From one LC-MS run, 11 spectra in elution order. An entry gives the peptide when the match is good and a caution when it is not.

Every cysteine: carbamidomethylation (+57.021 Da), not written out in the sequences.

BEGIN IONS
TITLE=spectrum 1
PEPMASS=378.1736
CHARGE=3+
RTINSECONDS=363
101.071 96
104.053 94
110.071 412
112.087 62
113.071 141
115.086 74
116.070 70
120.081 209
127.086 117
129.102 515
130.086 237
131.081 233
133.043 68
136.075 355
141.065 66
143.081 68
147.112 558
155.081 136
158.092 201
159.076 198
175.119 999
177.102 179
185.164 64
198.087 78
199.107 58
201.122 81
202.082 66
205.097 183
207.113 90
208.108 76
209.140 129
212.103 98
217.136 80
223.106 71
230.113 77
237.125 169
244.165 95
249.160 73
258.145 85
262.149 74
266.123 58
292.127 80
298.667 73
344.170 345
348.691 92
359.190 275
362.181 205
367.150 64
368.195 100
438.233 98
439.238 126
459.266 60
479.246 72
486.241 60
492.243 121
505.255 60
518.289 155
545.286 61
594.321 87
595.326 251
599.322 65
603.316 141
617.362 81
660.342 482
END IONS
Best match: QSALCDSHSK (prob. 0.60)
Precursor neutral mass: 1131.499 Da
Fragment annotation:
  101.071 a1
  110.071 imm(H)
  129.102 y1-H2O
  130.086 y1-NH3
  133.043 imm(C(cam))
  147.112 y1
  177.102 y3-H2O++
  198.087 b2-H2O
  367.150 y6++

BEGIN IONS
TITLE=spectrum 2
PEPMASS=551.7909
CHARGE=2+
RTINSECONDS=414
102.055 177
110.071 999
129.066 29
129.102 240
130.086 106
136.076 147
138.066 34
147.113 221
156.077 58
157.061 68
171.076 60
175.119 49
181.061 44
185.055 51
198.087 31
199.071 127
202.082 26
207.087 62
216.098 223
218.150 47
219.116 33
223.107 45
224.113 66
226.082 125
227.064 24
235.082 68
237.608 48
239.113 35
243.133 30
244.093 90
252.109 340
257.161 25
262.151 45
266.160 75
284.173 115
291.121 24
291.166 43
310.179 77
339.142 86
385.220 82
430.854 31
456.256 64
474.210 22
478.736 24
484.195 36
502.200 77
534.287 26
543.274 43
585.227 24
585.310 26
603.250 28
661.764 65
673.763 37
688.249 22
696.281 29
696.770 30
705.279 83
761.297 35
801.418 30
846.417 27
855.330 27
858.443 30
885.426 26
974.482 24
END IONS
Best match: KQQEEELAK (prob. 0.90)
Elemental formula: C46H79N13O18 | Mass error: +0.6 ppm | Intensity explained: 20% | Precursor neutral mass: 1101.567 Da | Order not shown by the fragments: E4-L7
Fragment annotation:
  102.055 imm(E)
  129.102 y1-H2O
  130.086 y1-NH3
  147.113 y1
  218.150 y2
  257.161 b2
  385.220 b3
  478.736 b8++
  543.274 precursor-NH3++
  846.417 y7
  885.426 b7
  974.482 y8

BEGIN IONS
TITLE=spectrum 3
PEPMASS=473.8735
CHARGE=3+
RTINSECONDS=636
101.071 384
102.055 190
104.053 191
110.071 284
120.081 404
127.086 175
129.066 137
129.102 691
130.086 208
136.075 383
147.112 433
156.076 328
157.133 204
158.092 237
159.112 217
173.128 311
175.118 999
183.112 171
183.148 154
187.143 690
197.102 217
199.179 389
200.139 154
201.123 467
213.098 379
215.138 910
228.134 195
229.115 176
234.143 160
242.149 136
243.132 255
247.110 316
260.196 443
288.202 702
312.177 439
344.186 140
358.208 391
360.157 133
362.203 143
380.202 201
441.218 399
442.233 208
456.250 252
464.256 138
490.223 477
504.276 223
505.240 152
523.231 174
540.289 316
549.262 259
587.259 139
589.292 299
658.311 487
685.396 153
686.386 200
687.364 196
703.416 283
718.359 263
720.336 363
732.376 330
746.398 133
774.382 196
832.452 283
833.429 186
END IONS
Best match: NDQQCSFVEHR (prob. 0.99)
Elemental formula: C57H86N20O21S | Mass error: -0.7 ppm | Intensity explained: 23% | Taxon: Arabidopsis thaliana | Precursor neutral mass: 1418.599 Da | Order not shown by the fragments: N1-C5
Fragment annotation:
  101.071 imm(Q)
  102.055 imm(E)
  110.071 imm(H)
  120.081 imm(F)
  158.092 y1-NH3
  175.118 y1
  312.177 y2
  344.186 y5++
  441.218 y3
  523.231 y8-NH3++
  540.289 y4
  587.259 y9-NH3++
  687.364 y5
  774.382 y6

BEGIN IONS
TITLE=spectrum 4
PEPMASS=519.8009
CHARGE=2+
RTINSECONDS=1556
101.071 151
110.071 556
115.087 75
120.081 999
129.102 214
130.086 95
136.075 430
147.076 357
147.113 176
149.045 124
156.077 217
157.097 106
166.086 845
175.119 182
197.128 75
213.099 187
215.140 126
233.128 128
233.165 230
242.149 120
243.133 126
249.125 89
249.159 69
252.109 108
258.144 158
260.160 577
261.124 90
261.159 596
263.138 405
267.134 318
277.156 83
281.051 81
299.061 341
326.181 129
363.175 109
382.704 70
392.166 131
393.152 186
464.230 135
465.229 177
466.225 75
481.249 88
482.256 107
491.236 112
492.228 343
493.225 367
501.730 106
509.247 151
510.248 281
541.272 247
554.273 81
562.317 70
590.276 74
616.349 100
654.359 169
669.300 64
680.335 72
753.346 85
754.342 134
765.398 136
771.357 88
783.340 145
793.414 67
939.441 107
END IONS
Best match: HNLVSELVK (prob. 0.90)
Elemental formula: C46H79N13O14 | Mass error: +0.3 ppm | Intensity explained: 10% | Precursor neutral mass: 1037.587 Da | Order not shown by the fragments: H1-N2, L3-E6
Fragment annotation:
  110.071 imm(H)
  129.102 y1-H2O
  130.086 y1-NH3
  147.113 y1
  252.109 b2
  680.335 b6
  793.414 b7

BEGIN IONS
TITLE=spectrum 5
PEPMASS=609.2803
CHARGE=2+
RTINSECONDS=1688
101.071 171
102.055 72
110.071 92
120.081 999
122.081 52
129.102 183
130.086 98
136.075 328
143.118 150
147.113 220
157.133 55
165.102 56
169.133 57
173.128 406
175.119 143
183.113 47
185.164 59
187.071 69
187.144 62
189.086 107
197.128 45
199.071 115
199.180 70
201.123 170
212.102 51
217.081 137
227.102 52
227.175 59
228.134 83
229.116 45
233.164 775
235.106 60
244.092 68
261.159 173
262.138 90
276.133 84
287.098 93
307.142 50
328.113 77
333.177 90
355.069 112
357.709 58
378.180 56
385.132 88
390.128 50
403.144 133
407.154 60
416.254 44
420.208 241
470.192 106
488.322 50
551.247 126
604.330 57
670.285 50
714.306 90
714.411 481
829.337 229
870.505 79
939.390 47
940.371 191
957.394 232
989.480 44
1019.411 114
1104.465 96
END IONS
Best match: LFQDYMSADK (prob. 0.99)
Elemental formula: C54H80N12O18S | Mass error: +2.2 ppm | Intensity explained: 55% | Precursor neutral mass: 1216.546 Da | Order not shown by the fragments: none
Fragment annotation:
  101.071 imm(Q)
  120.081 imm(F)
  129.102 y1-H2O
  130.086 y1-NH3
  136.075 imm(Y)
  147.113 y1
  187.071 internal-AD
  233.164 a2
  244.092 internal-QD
  261.159 b2
  262.138 y2
  276.133 internal-FQ
  333.177 y3
  407.154 internal-QDY
  420.208 y4
  470.192 y8-H2O++
  551.247 y5
  714.306 y6
  829.337 y7
  939.390 b8-NH3
  940.371 y8-NH3
  957.394 y8
  1104.465 y9

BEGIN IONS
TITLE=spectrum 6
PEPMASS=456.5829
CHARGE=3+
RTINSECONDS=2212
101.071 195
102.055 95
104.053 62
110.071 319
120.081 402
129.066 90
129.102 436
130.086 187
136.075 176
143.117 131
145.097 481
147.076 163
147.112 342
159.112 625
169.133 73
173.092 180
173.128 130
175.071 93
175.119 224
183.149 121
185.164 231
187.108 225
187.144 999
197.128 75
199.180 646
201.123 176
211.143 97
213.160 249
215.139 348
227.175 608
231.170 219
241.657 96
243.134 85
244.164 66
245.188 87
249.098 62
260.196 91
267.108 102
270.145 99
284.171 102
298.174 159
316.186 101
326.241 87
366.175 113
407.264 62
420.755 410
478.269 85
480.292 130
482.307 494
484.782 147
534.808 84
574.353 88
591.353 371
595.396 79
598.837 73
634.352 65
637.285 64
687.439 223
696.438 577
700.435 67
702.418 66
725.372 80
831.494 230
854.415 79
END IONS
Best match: SSLLLEMNPVHK (prob. 0.90)
Elemental formula: C60H102N16O18S | Mass error: -0.7 ppm | Intensity explained: 17% | Taxon: Arabidopsis thaliana | Precursor neutral mass: 1366.727 Da | Order not shown by the fragments: M7-N8, P9-V10
Fragment annotation:
  102.055 imm(E)
  104.053 imm(M)
  110.071 imm(H)
  129.102 y1-H2O
  130.086 y1-NH3
  147.076 a2
  147.112 y1
  175.071 b2
  270.145 b3-H2O
  284.171 y2
  480.292 y4
  725.372 y6
  854.415 y7

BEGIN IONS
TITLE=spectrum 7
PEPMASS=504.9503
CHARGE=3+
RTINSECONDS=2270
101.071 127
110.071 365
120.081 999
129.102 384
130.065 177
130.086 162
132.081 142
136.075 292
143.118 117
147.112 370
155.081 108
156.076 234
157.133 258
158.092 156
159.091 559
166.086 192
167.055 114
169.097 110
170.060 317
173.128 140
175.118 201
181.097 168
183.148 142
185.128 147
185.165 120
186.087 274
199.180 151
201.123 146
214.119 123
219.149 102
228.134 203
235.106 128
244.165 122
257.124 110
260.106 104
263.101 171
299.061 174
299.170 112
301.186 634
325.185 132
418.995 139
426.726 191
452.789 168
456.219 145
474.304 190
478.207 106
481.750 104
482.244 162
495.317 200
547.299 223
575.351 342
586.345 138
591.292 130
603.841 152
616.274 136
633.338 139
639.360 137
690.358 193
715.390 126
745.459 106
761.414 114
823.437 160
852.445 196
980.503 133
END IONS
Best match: VQQTVDPGLTSLVR (prob. 0.90)
Elemental formula: C65H113N19O22 | Mass error: -1.1 ppm | Intensity explained: 11% | Precursor neutral mass: 1511.829 Da | Order not shown by the fragments: V1-Q2, Q3-P7, G8-L9, S11-V13
Fragment annotation:
  101.071 imm(Q)
  158.092 y1-NH3
  175.118 y1
  228.134 b2
  474.304 y4
  575.351 y5
  745.459 y7
Apparently also in the isolation window: VNNAGVANALIQHEWRPK, charge 4, m/z 505.02; its peaks: y1 147.112, b2 214.119, y2 244.165, b5 456.219, y4 586.345, y5 715.390, y6 852.445, y7 980.503

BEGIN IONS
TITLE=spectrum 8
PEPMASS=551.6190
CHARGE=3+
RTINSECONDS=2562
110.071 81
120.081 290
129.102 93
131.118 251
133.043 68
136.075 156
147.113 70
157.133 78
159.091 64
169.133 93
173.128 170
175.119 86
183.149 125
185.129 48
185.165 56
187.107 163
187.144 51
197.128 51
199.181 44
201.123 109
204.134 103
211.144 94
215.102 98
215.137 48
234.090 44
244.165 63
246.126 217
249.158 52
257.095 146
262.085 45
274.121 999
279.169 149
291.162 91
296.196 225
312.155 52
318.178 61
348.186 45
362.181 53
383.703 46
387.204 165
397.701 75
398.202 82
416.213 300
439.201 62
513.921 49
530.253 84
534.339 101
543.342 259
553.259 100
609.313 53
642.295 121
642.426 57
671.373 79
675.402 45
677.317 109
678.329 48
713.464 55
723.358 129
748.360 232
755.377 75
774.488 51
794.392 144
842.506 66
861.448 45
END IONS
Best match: LPVDITCVISNHER (prob. 0.90)
Elemental formula: C70H117N21O23S | Mass error: -0.0 ppm | Intensity explained: 10% | Precursor neutral mass: 1651.835 Da | Order not shown by the fragments: V3-V8, S10-E13
Fragment annotation:
  110.071 imm(H)
  133.043 imm(C(cam))
  175.119 y1
  183.149 a2
  211.144 b2
  513.921 y13+++
  642.295 y5
  755.377 y6

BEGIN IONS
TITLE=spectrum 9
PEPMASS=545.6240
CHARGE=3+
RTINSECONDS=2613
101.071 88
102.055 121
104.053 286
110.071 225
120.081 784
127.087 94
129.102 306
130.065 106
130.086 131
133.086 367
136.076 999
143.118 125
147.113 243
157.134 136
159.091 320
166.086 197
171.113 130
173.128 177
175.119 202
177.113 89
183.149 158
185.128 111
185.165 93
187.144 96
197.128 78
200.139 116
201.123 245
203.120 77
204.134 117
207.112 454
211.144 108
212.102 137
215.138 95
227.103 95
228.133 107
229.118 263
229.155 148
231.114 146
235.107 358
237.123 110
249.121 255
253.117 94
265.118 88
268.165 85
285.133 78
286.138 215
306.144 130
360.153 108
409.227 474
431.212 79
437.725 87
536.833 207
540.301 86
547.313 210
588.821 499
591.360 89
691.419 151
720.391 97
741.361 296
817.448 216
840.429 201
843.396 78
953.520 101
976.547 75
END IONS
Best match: IDMVPPLSLDGGHVGK (prob. 0.90)
Elemental formula: C72H119N19O22S | Mass error: +0.2 ppm | Intensity explained: 19% | Precursor neutral mass: 1633.850 Da | Order not shown by the fragments: I1-D2, M3-V4, P5-V14
Fragment annotation:
  104.053 imm(M)
  110.071 imm(H)
  129.102 y1-H2O
  130.086 y1-NH3
  147.113 y1
  201.123 a2
  204.134 y2
  229.118 b2
  588.821 y12++

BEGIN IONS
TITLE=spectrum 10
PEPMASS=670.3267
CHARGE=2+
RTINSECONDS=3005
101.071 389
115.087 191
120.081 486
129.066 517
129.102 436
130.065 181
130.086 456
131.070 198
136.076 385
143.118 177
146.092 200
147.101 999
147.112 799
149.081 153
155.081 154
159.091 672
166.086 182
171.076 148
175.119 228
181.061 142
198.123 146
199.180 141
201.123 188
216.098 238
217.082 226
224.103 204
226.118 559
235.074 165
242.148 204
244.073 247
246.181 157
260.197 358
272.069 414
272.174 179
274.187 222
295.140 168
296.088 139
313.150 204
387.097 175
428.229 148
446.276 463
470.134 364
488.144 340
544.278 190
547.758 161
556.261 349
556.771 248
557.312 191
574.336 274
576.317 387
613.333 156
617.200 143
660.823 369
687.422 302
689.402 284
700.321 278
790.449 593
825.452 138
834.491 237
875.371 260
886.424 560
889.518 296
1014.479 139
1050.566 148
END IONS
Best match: LDPQSVACFFR (prob. 0.90)
Elemental formula: C60H90N16O17S | Mass error: -0.2 ppm | Intensity explained: 15% | Precursor neutral mass: 1338.639 Da | Order not shown by the fragments: L1-D2, S5-V6, A7-F10
Fragment annotation:
  101.071 imm(Q)
  120.081 imm(F)
  175.119 y1
  201.123 a2
  547.758 y9-NH3++
  556.261 y9++
  700.321 y5
  886.424 y7
  1014.479 y8
Apparently also in the isolation window: QCDTFIQWLK, charge 2, m/z 669.83; its peaks: y1 147.112, y2 260.197, y3 446.276, y4 574.336, y5 687.422, y8 1050.566

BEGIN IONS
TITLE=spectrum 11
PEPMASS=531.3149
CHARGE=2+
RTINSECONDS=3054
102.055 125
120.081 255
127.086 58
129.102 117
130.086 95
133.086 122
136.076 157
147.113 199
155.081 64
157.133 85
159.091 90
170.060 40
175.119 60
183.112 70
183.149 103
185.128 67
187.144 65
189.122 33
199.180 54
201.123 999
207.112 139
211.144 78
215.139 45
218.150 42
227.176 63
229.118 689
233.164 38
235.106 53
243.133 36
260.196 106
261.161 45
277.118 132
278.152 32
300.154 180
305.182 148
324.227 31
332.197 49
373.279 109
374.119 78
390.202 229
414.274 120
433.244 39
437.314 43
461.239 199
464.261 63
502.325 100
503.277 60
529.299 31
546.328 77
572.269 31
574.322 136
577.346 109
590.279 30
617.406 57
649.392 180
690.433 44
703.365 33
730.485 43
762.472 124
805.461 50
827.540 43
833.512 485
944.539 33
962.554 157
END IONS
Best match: VEALFELIK (prob. 0.99)
Elemental formula: C51H84N10O14 | Mass error: -1.5 ppm | Intensity explained: 67% | Precursor neutral mass: 1060.615 Da | Order not shown by the fragments: none
Fragment annotation:
  102.055 imm(E)
  120.081 imm(F)
  129.102 y1-H2O
  130.086 y1-NH3
  147.113 y1
  157.133 internal-AL-CO
  185.128 internal-AL
  199.180 internal-LI-CO
  201.123 a2
  215.139 internal-EL-CO
  227.176 internal-LI
  229.118 b2
  233.164 internal-LF-CO
  243.133 internal-EL
  260.196 y2
  261.161 internal-LF
  277.118 internal-FE
  300.154 b3
  332.197 internal-ALF
  373.279 y3
  390.202 internal-LFE
  461.239 internal-EALF
  502.325 y4
  649.392 y5
  762.472 y6
  833.512 y7
  944.539 y8-H2O
  962.554 y8

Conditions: Organism(s): Arabidopsis thaliana. Sample conditions: material: anthers; time: flower stage 12-15; genotype: wild type; extract: anti-FLAG immunoprecipitation. Digestion: trypsin. Instrument and fragmentation method: LTQ, HCD.